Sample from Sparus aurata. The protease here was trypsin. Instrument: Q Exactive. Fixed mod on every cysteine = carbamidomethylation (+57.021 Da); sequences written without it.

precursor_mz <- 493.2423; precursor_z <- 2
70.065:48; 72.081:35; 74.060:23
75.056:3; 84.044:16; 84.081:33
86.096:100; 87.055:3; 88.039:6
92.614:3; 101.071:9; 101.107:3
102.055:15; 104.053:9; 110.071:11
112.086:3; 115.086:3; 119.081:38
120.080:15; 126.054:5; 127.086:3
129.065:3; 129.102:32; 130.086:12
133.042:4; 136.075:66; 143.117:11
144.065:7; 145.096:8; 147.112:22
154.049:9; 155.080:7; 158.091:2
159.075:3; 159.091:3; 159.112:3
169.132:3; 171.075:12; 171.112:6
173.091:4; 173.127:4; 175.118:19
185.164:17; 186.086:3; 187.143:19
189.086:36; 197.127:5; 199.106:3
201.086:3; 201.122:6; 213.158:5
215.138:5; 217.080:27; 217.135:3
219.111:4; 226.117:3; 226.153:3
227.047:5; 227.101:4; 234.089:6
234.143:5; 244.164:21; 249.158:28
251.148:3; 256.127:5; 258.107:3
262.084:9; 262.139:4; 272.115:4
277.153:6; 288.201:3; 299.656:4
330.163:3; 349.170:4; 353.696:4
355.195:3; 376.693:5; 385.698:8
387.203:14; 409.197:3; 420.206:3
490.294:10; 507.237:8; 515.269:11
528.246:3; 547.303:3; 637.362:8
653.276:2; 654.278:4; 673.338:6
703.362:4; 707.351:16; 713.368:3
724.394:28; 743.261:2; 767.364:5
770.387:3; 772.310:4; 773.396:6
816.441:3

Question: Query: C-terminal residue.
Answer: Arginine (R).

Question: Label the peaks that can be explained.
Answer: 74.060 a1, 86.096 imm L/I, 112.086 imm R-NH3, 120.080 imm F, 133.042 imm C(cam), 158.091 y1-NH3, 175.118 y1, 234.089 a2, 262.084 b2, 288.201 y2, 353.696 y6-H2O++, 490.294 y4, 637.362 y5, 724.394 y6

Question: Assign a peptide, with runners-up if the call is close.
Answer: TCSFTTLR
Certainty: 0.99

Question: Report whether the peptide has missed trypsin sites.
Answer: No.